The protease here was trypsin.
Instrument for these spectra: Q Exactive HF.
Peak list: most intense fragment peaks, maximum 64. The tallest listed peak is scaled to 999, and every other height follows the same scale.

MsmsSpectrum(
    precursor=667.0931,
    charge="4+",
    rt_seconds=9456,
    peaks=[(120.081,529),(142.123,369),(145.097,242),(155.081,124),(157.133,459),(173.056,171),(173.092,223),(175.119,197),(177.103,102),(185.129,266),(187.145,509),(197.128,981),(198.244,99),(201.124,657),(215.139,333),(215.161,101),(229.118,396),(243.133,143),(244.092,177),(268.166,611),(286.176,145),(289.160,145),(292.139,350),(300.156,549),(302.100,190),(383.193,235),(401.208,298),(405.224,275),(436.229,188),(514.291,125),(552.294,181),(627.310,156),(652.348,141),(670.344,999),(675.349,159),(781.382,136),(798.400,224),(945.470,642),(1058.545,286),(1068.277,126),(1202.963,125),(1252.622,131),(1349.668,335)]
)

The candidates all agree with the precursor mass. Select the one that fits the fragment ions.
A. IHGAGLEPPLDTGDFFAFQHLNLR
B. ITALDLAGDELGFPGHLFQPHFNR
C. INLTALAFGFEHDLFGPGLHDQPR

Answer: B, ITALDLAGDELGFPGHLFQPHFNR. The b and y ions that match come to 2 for A, 13 for B and 1 for C.

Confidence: almost certain
Peak assignments:
mz,ion
670.344,y5
197.128,b2-H2O
201.124,int. LD-CO
945.470,y7
268.166,b3-H2O
300.156,int. ALD
120.081,immonium F
187.145,a2
157.133,int. AL-CO
229.118,int. LD
292.139,int. PGH
1349.668,y11
215.139,b2
1058.545,y8
405.224,int. PGHL
185.129,int. AL
145.097,int. TA-CO
798.400,y6
173.092,int. TA
175.119,y1
302.100,int. GDE
436.229,y3
552.294,int. PGHLF
244.092,int. AGD
173.056,int. GD
675.349,y11(2+)
286.176,b3
289.160,y2
243.133,int. EL
781.382,y6-NH3
1252.622,y10
514.291,b5
155.081,int. PG